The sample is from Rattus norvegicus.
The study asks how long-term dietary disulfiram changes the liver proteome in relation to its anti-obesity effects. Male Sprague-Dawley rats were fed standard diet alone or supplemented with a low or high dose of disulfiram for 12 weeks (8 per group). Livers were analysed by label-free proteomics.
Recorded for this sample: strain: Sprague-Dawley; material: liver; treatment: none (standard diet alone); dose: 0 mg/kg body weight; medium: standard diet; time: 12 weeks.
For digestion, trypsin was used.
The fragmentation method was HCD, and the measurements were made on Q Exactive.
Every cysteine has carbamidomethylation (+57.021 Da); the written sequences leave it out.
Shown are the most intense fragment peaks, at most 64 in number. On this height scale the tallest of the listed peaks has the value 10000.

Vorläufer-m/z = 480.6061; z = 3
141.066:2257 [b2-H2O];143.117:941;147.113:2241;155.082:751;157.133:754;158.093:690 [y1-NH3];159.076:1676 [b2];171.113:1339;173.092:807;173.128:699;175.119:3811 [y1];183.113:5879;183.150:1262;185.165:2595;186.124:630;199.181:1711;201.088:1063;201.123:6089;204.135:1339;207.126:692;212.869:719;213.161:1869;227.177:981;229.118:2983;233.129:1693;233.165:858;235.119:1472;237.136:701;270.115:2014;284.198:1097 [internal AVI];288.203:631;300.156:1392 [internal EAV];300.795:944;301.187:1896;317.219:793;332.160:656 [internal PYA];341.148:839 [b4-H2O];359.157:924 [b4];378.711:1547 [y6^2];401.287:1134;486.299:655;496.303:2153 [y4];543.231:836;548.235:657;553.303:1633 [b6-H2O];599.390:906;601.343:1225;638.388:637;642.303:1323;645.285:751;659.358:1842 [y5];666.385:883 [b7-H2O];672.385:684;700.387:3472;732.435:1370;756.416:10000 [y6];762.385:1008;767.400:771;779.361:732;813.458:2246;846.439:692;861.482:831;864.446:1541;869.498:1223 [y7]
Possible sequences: {"GTEAVIIPYALHR": 0.99}
Formula: C66H106N18O18; Explained intensity: 32%; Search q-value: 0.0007; Observed mass: 1438.796 Da